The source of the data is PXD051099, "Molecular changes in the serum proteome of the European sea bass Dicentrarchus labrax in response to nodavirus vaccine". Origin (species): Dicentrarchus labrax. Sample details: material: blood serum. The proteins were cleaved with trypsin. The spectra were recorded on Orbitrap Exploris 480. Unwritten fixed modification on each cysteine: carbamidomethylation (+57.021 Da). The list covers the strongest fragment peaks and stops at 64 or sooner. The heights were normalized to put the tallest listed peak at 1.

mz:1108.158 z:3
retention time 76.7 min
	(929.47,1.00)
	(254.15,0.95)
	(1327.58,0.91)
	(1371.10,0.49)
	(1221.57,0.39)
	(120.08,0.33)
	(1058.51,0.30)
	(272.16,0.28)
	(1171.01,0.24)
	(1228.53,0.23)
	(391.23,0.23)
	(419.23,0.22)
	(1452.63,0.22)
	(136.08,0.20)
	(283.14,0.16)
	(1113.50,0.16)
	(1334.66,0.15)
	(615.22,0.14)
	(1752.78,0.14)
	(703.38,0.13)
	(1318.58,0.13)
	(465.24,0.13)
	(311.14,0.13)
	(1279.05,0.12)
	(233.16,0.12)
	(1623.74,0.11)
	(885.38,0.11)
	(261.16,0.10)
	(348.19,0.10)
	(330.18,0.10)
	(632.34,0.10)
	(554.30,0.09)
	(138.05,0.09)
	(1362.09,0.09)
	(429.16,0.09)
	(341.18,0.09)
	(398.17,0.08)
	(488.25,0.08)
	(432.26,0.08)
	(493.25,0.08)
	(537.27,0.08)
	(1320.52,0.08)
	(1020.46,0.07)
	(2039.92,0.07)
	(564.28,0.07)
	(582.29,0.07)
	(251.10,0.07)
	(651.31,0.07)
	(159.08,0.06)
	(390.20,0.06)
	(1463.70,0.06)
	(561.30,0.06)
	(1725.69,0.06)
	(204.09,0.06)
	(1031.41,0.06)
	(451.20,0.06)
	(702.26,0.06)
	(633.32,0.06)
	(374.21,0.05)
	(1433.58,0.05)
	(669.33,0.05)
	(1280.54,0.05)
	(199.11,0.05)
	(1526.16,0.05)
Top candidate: ASLFYSPTN[Deamidated]DADTSVECEIYEPEAAEREK
ID confidence: 99%
Close rivals: none in contention
Molecular formula: C142H212N34O56S
Theoretical neutral mass: 3321.4507 Da
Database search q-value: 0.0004
Protein: Cystatin fetuin-B-type domain-containing protein (A0A8P4G3X5)
Residues: 238-266
Neutral mass: 3321.452 Da
Peak annotations: 432.26 is y_3 +REK; 561.30 is y_4 +E; 632.34 is y_5 +A; 703.38 is y_6 +A; 929.47 is y_8 +PE; 465.24 is y_8(2+); 1058.51 is y_9 +E; 1221.57 is y_10 +Y; 1334.66 is y_11 +I; 1463.70 is y_12 +E; 1623.74 is y_13 +C; 1752.78 is y_14 +E; 2039.92 is y_17 +TSV; 1020.46 is y_17(2+); 1113.50 is y_19(2+) +AD; 1171.01 is y_20(2+) +D; 1228.53 is y_21(2+) +N[Deamidated]; 1279.05 is y_22(2+) +T; 1327.58 is y_23(2+) +P; 1371.10 is y_24(2+) +S; 1452.63 is y_25(2+) +Y; 1526.16 is y_26(2+) +F; 159.08 is b_2 +AS; 272.16 is b_3 +L; 419.23 is b_4 +F; 582.29 is b_5 +Y; 669.33 is b_6 +S; 1318.58 is y_23-H2O(2+); 1362.09 is y_24-H2O(2+); 254.15 is b_3-H2O; 564.28 is b_5-H2O; 651.31 is b_6-H2O; 391.23 is a_4; 554.30 is a_5; 199.11 is internal-PT; 233.16 is internal-LF-CO; 251.10 is internal-YS; 261.16 is internal-LF; 283.14 is internal-FY-CO; 311.14 is internal-FY; 330.18 is internal-SLF-H2O; 348.19 is internal-SLF; 398.17 is internal-FYS; 429.16 is internal-PTN[Deamidated]D; 615.22 is internal-PTN[Deamidated]DAD; 120.08 is imm. F; 136.08 is imm. Y